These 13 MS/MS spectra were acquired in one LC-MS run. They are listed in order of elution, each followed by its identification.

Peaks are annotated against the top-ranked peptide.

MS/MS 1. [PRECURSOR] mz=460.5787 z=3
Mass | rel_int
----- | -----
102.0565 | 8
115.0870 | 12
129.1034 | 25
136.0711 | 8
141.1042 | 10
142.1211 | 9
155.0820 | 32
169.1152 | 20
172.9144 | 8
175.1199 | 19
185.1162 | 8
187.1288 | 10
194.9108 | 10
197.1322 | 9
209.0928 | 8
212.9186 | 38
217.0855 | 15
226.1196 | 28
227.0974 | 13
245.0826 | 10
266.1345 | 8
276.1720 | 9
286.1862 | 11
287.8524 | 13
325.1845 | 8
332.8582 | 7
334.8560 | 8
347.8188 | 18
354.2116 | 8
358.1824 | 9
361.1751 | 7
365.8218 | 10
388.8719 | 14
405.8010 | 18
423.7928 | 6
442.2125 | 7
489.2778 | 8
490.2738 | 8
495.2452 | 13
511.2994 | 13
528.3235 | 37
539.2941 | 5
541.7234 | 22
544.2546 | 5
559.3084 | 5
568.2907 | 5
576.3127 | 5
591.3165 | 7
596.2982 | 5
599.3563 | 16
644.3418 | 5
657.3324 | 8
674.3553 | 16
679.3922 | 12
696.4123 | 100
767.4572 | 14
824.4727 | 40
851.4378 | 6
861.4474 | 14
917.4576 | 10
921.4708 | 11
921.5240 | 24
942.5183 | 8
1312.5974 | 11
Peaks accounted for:
| m/z | ion |
|---|---|
| 175.1199 | y(1) +R |
| 528.3235 | y(4) +PQK |
| 599.3563 | y(5) +A |
| 696.4123 | y(6) +P |
| 767.4572 | y(7) +A |
| 824.4727 | y(8) +G |
| 921.5240 | y(9) +P |
| 286.1862 | y(2)-NH3 |
| 511.2994 | y(4)-NH3 |
| 679.3922 | y(6)-NH3 |
| 226.1196 | int. PGA |
| 354.2116 | int. PQK |
Possible sequences:
1) LTDEPGAPAPQKR (confidence 99%)
Precursor mass error: -4.5 ppm | Share of listed intensity explained: 36% | Bond coverage: 7 of 12 | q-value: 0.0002 | Source protein: Predicted RNA binding protein, contains S1 domain (Cgl2043, Q8NNY4) | Species: Corynebacterium glutamicum

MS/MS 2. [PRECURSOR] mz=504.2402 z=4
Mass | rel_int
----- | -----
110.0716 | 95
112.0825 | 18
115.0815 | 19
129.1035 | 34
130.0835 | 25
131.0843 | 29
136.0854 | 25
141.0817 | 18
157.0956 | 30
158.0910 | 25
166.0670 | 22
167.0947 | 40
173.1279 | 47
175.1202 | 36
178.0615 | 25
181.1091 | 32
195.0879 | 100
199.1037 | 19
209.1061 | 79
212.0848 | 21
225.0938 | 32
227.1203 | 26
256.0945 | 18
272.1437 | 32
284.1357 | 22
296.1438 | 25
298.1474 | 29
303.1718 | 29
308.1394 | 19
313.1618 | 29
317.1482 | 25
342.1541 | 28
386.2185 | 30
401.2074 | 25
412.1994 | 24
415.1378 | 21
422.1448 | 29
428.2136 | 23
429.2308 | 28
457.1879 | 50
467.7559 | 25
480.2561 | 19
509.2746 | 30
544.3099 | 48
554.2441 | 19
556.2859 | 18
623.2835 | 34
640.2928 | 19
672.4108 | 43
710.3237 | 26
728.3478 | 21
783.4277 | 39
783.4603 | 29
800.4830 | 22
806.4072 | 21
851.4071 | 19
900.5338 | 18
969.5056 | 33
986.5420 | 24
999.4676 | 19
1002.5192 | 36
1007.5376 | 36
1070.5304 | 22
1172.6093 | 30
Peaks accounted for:
| m/z | ion |
|---|---|
| 175.1202 | y(1) +R |
| 672.4108 | y(5) |
| 800.4830 | y(6) +Q |
| 1002.5192 | y(8) +SD |
| 195.0879 | b(2) +GH |
| 342.1541 | b(3) +F |
| 457.1879 | b(4) +D |
| 554.2441 | b(5) +P |
| 158.0910 | y(1)-NH3 |
| 783.4603 | y(6)-NH3 |
| 167.0947 | a(2) |
| 110.0716 | immonium H |
Possible sequences:
1) GHFDPSNDAASDQQLQKR (confidence 90%)
Precursor mass error: +0.8 ppm | Share of listed intensity explained: 27% | Bond coverage: 8 of 17 | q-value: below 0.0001 | Source protein: Tubulin-like protein (Cgl2723, Q8NM57) | Species: Corynebacterium glutamicum

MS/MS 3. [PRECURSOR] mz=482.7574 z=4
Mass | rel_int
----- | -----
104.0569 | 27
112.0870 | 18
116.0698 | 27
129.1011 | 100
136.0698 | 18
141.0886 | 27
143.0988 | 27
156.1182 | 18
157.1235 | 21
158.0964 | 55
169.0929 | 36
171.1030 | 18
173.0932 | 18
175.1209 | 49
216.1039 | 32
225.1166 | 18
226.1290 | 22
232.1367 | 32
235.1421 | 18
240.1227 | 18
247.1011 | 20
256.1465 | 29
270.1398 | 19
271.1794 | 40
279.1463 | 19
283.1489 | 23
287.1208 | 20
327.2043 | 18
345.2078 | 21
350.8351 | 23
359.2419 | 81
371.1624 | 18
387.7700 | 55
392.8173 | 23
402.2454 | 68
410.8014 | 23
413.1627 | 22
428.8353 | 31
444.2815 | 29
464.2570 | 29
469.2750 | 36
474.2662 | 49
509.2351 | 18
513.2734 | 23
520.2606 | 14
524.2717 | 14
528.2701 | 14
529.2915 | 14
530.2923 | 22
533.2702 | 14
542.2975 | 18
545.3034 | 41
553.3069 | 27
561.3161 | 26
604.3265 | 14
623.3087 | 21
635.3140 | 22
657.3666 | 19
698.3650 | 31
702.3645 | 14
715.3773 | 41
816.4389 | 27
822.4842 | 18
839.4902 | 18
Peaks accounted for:
| m/z | ion |
|---|---|
| 175.1209 | y(1) +R |
| 359.2419 | y(3) +AL |
| 474.2662 | y(4) +D |
| 545.3034 | y(5) +A |
| 816.4389 | y(16)^2 |
| 553.3069 | b(5) |
| 271.1794 | y(2)-NH3 |
| 528.2701 | y(5)-NH3 |
| 279.1463 | b(3)-H2O |
| 623.3087 | b(6)-NH3 |
| 112.0870 | immonium R-NH3 |
Possible sequences:
1) APQKQSAKPATGSMADALR (confidence 90%)
Precursor mass error: +3.1 ppm | Share of listed intensity explained: 22% | Bond coverage: 6 of 18 | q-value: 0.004 | Source protein: Predicted RNA binding protein, contains S1 domain (Cgl2043, Q8NNY4) | Species: Corynebacterium glutamicum

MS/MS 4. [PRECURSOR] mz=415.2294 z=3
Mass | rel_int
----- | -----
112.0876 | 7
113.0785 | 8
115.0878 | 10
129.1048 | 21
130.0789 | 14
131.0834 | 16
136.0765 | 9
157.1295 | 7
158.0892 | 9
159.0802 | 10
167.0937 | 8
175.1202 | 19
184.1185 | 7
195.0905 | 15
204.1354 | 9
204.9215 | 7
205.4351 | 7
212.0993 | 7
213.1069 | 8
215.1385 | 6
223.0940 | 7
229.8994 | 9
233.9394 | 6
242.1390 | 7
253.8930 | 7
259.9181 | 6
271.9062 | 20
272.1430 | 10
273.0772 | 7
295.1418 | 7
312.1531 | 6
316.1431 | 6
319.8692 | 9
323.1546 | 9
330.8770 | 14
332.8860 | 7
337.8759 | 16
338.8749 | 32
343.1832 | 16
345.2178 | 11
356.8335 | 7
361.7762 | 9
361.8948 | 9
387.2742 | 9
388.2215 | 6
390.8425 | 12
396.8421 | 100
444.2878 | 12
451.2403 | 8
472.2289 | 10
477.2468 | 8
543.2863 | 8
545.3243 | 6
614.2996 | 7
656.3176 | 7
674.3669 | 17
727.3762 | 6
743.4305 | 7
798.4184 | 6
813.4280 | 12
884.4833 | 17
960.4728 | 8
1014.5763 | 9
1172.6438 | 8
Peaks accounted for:
| m/z | ion |
|---|---|
| 175.1202 | y(1) +R |
| 1014.5763 | y(9) |
| 1172.6438 | y(11) +SA |
| 813.4280 | y(7)-NH3 |
| 131.0834 | a(2) |
| 112.0876 | immonium R-NH3 |
Possible sequences:
1) ASAIAREEAGLR (confidence 90%)
Precursor mass error: -1.3 ppm | Share of listed intensity explained: 10% | Bond coverage: 3 of 11 | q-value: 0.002 | Source protein: 3-oxoacyl-(Acyl-carrier-protein) synthase (Cgl2495, Q8NMS0) | Species: Corynebacterium glutamicum

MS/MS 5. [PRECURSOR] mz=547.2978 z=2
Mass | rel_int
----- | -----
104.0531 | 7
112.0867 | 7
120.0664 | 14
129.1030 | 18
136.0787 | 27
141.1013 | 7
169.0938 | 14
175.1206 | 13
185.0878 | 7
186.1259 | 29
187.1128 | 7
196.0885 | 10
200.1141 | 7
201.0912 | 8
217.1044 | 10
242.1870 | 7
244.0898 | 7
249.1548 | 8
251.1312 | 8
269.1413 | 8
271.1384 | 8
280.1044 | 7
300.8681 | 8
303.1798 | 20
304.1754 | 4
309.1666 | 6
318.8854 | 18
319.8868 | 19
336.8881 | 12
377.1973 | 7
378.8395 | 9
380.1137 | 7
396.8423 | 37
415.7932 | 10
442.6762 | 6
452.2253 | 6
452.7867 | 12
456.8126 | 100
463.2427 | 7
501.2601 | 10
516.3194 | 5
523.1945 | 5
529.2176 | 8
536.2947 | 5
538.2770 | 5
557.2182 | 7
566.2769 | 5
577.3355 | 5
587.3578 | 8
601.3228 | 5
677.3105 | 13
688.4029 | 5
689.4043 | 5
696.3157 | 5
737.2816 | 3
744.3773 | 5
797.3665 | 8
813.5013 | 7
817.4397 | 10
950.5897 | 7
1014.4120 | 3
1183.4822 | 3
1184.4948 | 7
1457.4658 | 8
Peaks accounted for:
| m/z | ion |
|---|---|
| 175.1206 | y(1) +R |
| 516.3194 | y(4) +LVE |
| 587.3578 | y(5) +A |
| 688.4029 | y(6) +T |
| 817.4397 | y(7) +E |
| 112.0867 | immonium R-NH3 |
| 136.0787 | immonium Y |
Possible sequences:
1) LYETALVER (confidence 90%)
Precursor mass error: -0.4 ppm | Share of listed intensity explained: 11% | Bond coverage: 5 of 8 | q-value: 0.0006 | Source protein: Uncharacterized protein (Cgl1127, Q8NRC5) | Species: Corynebacterium glutamicum

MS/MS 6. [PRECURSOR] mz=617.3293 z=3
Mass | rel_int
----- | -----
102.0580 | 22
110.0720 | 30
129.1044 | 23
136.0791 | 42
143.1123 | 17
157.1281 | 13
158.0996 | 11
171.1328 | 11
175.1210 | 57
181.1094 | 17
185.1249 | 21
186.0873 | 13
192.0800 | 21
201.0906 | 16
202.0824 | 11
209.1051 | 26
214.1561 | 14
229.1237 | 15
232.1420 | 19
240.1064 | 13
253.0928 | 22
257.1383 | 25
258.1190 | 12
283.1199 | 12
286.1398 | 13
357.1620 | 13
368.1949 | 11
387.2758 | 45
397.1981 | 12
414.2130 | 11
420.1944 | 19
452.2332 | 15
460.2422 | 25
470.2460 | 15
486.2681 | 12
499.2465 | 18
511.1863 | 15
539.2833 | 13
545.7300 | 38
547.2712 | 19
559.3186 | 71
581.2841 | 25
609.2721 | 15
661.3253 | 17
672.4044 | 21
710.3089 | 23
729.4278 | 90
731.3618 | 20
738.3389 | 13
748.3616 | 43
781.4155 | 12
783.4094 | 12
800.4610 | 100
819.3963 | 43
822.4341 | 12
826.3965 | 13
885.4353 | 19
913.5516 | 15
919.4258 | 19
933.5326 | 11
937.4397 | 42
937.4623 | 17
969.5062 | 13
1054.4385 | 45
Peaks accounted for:
| m/z | ion |
|---|---|
| 175.1210 | y(1) +R |
| 387.2758 | y(3) +LV |
| 559.3186 | y(5) +GD |
| 672.4044 | y(6) +I |
| 729.4278 | y(7) +G |
| 800.4610 | y(8) +A |
| 913.5516 | y(9) +I |
| 937.4397 | b(8) |
| 919.4258 | b(8)-H2O |
| 581.2841 | b(11)-NH3^2 |
| 286.1398 | int. IGD |
| 110.0720 | immonium H |
Possible sequences:
1) VKAHDEEQIAGIGDLVR (confidence 90%)
Precursor mass error: -1.8 ppm | Share of listed intensity explained: 35% | Bond coverage: 7 of 16 | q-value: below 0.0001 | Source protein: Small ribosomal subunit protein uS17 (rpsQ, Q8NSZ7) | Species: Corynebacterium glutamicum

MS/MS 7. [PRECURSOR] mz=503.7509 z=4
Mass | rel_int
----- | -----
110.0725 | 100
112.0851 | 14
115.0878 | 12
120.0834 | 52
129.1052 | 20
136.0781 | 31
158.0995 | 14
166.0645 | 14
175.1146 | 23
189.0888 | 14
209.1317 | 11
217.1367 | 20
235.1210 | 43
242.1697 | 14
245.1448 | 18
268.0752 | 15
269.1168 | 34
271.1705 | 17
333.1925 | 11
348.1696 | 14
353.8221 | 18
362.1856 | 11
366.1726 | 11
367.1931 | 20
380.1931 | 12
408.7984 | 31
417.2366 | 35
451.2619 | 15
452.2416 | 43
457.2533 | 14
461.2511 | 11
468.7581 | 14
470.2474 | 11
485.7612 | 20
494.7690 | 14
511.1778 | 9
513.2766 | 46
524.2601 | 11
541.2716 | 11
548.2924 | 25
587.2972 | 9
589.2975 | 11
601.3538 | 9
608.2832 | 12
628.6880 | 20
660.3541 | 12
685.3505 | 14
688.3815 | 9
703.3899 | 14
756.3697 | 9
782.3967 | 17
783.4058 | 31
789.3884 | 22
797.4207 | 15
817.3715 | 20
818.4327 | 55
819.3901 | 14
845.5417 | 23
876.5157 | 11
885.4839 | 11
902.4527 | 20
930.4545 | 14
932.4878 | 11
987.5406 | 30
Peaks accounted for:
| m/z | ion |
|---|---|
| 548.2924 | y(4) |
| 685.3505 | y(5) +H |
| 782.3967 | y(6) +P |
| 541.2716 | b(5) |
| 817.3715 | b(7) +FE |
| 930.4545 | b(8) +L |
| 589.2975 | y(9)-H2O^2 |
| 189.0888 | a(2) |
| 513.2766 | a(5) |
| 789.3884 | a(7) |
| 380.1931 | int. ELH |
| 608.2832 | int. PHMIE |
| 110.0725 | immonium H |
| 112.0851 | immonium R-NH3 |
| 120.0834 | immonium F |
| 136.0781 | immonium Y |
Possible sequences:
1) SERPAFELHYPHMIER (confidence 90%)
Precursor mass error: +0.5 ppm | Share of listed intensity explained: 32% | Bond coverage: 6 of 15 | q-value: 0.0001 | Source protein: Cytochrome c oxidase subunit 1 (ctaD, Q79VD7) | Species: Corynebacterium glutamicum

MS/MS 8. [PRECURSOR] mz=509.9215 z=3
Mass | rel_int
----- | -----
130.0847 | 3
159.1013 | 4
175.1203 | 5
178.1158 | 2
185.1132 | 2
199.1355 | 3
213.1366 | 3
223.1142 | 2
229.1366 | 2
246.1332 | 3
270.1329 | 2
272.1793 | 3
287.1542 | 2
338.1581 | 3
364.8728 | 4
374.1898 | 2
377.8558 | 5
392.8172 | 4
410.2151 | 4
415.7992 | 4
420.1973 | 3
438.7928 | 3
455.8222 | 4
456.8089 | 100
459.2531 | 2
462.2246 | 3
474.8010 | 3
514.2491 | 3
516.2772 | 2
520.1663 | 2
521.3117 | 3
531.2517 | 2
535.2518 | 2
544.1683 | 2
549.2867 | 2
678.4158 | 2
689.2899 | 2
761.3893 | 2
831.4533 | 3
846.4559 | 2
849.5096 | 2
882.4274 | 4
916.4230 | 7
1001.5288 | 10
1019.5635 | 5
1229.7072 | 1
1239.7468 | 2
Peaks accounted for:
| m/z | ion |
|---|---|
| 175.1203 | y(1) +R |
| 462.2246 | y(4) +ESA |
| 761.3893 | y(7) +DAI |
| 549.2867 | b(5) |
| 882.4274 | b(8) +FAD |
| 229.1366 | y(2)-NH3 |
Possible sequences:
1) GRAYTFADAIESAR (confidence 90%)
Precursor mass error: -3.3 ppm | Share of listed intensity explained: 8% | Bond coverage: 5 of 13 | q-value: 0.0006 | Source protein: Phenylalanine--tRNA ligase beta subunit (pheT, Q8NQN6) | Species: Corynebacterium glutamicum

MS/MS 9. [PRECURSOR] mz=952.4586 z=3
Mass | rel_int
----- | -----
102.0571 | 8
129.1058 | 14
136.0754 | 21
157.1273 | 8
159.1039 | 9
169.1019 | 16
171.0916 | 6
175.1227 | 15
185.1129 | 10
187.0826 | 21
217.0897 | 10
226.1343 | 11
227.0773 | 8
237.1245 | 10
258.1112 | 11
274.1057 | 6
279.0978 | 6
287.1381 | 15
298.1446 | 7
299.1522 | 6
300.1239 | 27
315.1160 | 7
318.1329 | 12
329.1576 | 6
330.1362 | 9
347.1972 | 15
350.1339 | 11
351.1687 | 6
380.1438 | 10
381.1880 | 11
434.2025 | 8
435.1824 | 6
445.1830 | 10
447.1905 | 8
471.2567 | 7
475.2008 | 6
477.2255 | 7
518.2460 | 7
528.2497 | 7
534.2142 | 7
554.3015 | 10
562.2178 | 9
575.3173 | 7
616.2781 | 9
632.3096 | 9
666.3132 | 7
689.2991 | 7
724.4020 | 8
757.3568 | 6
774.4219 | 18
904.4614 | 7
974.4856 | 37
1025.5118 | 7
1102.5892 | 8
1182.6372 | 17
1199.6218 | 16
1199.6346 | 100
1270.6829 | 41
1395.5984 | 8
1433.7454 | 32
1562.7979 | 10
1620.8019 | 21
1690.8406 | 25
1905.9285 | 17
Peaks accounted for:
| m/z | ion |
|---|---|
| 347.1972 | y(3) +TAR |
| 575.3173 | y(5) +VE |
| 774.4219 | y(7) +QA |
| 974.4856 | y(9) +AE |
| 1102.5892 | y(10) +K |
| 1199.6346 | y(11) +P |
| 1270.6829 | y(12) +A |
| 1433.7454 | y(13) +Y |
| 1562.7979 | y(14) +E |
| 1690.8406 | y(16) +AG |
| 298.1446 | b(3)-H2O |
| 258.1112 | int. AGE |
| 287.1381 | int. SQA |
| 318.1329 | int. SET |
| 350.1339 | int. YDA |
| 380.1438 | int. TYD |
| 136.0754 | immonium Y |
Possible sequences:
1) VSETYDALSQAAGEYAPKAEQAVETAR (confidence 90%)
Precursor mass error: -2.8 ppm | Share of listed intensity explained: 45% | Bond coverage: 10 of 26 | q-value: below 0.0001 | Source protein: Late embryogenesis abundant protein (Cgl0033, Q8NUA6) | Species: Corynebacterium glutamicum

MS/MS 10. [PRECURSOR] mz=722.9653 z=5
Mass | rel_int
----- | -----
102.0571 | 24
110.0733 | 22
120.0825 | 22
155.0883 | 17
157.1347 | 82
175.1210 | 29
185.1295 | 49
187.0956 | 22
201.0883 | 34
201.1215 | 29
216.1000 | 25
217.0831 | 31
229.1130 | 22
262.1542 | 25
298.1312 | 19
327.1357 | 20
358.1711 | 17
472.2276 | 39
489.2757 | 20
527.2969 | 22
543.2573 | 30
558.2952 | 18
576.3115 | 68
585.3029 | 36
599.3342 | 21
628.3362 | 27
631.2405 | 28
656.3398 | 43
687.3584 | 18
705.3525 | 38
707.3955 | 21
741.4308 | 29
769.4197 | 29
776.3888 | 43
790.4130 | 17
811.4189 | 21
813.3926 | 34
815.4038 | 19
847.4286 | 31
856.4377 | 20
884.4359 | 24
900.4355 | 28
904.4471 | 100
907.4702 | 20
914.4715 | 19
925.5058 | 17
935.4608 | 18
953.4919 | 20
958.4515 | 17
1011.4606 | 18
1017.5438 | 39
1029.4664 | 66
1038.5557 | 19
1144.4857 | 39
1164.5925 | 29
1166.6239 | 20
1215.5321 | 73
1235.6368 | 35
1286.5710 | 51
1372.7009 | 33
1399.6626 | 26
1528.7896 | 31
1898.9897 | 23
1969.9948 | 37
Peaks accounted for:
| m/z | ion |
|---|---|
| 175.1210 | y(1) +R |
| 262.1542 | y(2) +S |
| 489.2757 | y(4) +QV |
| 576.3115 | y(5) +S |
| 705.3525 | y(6) +E |
| 776.3888 | y(7) +A |
| 847.4286 | y(8) +A |
| 904.4471 | y(9) +G |
| 1017.5438 | y(10) +I |
| 1164.5925 | y(11) +F |
| 1235.6368 | y(12) +A |
| 1372.7009 | y(13) +H |
| 1528.7896 | y(14) +R |
| 914.4715 | y(17)^2 +LAD |
| 1898.9897 | y(18) +A |
| 1969.9948 | y(19) +A |
| 185.1295 | b(2) +LA |
| 656.3398 | b(6) |
| 769.4197 | b(7) +L |
| 1399.6626 | b(13) |
| 558.2952 | y(5)-H2O |
| 157.1347 | a(2) |
| 741.4308 | a(7) |
| 201.0883 | int. EA |
| 216.1000 | int. SQ |
| 217.0831 | int. SE |
| 631.2405 | int. PMSEAD |
| 110.0733 | immonium H |
| 120.0825 | immonium F |
Possible sequences:
1) LAADERLPMSEADLEAALADRHAFIGAAESQVSR (confidence 99%)
Precursor mass error: +1.5 ppm | Share of listed intensity explained: 53% | Bond coverage: 20 of 33 | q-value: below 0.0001 | Source protein: Adenylosuccinate lyase (Cgl2598, Q8NMH5) | Species: Corynebacterium glutamicum

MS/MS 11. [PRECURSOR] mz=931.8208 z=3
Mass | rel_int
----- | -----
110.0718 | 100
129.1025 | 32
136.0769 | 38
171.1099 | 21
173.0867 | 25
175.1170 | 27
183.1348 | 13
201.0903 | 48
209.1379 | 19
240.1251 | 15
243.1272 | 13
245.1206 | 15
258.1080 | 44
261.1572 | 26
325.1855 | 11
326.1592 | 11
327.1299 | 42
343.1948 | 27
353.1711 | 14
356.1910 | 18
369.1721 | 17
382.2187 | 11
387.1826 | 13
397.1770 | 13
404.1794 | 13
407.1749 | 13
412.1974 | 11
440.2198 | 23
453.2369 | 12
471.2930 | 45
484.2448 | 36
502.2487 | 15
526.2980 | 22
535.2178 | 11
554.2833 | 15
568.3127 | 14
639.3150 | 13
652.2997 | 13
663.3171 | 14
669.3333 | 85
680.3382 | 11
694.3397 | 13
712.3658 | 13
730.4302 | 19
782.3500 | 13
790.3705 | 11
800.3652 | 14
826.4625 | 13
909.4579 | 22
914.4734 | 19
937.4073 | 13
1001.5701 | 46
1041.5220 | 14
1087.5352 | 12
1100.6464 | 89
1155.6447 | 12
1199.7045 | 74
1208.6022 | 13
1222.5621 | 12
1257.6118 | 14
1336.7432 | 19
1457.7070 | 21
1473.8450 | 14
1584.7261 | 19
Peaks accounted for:
| m/z | ion |
|---|---|
| 175.1170 | y(1) +R |
| 730.4302 | y(6) |
| 1001.5701 | y(9) +ATV |
| 1100.6464 | y(10) +V |
| 1199.7045 | y(11) +V |
| 1336.7432 | y(12) +H |
| 1473.8450 | y(13) +H |
| 201.0903 | b(2) +AE |
| 258.1080 | b(3) +G |
| 1457.7070 | b(13) |
| 245.1206 | y(2)-NH3 |
| 471.2930 | y(4)-NH3 |
| 440.2198 | b(5)-H2O |
| 652.2997 | b(12)-NH3^2 |
| 356.1910 | int. NQL |
| 110.0718 | immonium H |
Possible sequences:
1) AEGLSSIKEFEEHHVVATVNQLLSR (confidence 90%)
Precursor mass error: -1.8 ppm | Share of listed intensity explained: 41% | Bond coverage: 9 of 24 | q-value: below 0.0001 | Source protein: Carbonic anhydrase (Cgl2670, Q8NMA8) | Species: Corynebacterium glutamicum

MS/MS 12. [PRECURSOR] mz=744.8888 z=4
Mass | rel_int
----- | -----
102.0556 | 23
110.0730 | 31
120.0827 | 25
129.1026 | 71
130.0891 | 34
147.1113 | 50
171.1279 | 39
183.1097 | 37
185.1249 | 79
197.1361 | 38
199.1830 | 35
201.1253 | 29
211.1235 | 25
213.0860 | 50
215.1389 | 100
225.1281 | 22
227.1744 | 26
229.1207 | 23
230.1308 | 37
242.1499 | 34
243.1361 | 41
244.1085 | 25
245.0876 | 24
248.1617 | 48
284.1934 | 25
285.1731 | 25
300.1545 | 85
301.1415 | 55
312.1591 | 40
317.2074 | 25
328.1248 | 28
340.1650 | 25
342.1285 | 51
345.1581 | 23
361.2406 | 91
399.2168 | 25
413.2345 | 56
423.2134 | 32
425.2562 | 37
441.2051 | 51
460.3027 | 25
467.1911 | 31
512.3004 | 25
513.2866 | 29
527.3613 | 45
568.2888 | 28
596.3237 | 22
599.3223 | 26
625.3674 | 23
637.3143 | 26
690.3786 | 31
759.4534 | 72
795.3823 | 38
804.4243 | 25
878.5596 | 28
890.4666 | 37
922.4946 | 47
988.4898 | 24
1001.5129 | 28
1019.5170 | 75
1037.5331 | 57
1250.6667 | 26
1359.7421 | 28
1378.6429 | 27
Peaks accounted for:
| m/z | ion |
|---|---|
| 147.1113 | y(1) +K |
| 248.1617 | y(2) +T |
| 361.2406 | y(3) +L |
| 759.4534 | y(7) |
| 243.1361 | b(2) +EL |
| 922.4946 | b(8) |
| 1037.5331 | b(9) +D |
| 1378.6429 | b(12) +PDE |
| 129.1026 | y(1)-H2O |
| 312.1591 | b(3)-H2O |
| 1019.5170 | b(9)-H2O |
| 102.0556 | a(1) |
| 215.1389 | a(2) |
| 284.1934 | int. ALV |
| 300.1545 | int. IDA |
| 342.1285 | int. PDE |
| 413.2345 | int. IDAL |
| 110.0730 | immonium H |
Possible sequences:
1) ELSIKHDVDPDEVVEVGDQIDALVLTK (confidence 90%)
Precursor mass error: -2.6 ppm | Share of listed intensity explained: 41% | Bond coverage: 8 of 26 | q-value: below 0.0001 | Source protein: Small ribosomal subunit protein bS1 (Cgl1359, Q8NQR5) | Species: Corynebacterium glutamicum

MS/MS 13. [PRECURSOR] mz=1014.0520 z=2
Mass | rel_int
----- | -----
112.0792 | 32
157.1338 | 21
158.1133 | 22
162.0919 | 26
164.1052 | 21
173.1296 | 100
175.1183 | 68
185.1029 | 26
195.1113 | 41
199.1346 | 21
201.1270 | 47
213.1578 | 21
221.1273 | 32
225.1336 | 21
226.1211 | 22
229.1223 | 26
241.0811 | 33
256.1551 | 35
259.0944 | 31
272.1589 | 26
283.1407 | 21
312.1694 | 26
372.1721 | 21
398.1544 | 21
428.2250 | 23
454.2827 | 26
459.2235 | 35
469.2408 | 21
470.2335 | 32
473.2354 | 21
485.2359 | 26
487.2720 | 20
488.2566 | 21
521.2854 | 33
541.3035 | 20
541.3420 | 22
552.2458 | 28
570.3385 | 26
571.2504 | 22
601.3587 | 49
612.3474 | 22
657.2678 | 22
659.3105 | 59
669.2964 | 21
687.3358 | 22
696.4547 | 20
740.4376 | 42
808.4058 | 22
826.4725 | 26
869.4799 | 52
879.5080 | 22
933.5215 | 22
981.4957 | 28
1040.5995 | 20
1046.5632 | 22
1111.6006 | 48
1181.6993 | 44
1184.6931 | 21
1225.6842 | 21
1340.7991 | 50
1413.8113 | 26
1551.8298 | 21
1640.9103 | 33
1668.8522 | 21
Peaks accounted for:
| m/z | ion |
|---|---|
| 175.1183 | y(1) +R |
| 601.3587 | y(5) |
| 1340.7991 | y(11) |
| 201.1270 | b(2) +SI |
| 1668.8522 | b(14) |
| 740.4376 | y(6)-NH3 |
| 869.4799 | y(7)-NH3 |
| 1111.6006 | y(9)-NH3 |
| 612.3474 | y(10)-H2O^2 |
| 669.2964 | b(6)-H2O |
| 173.1296 | a(2) |
| 372.1721 | int. IEE |
Possible sequences:
1) SIEELDVLLEERIEALR (confidence 90%)
Precursor mass error: -2.6 ppm | Share of listed intensity explained: 29% | Bond coverage: 5 of 16 | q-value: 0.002 | Source protein: RNA polymerase-binding protein RbpA (rbpA, Q8NQF8) | Species: Corynebacterium glutamicum

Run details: Sample organism: Corynebacterium glutamicum ATCC 13032. The sample: strain: ATCC 13032; genotype: wild type; material: cells; medium: glucose minimal medium; time: late exponential phase; treatment: regular iron; dose: 36 µM iron. Digestion was done with trypsin. Instrument used: TripleTOF 6600.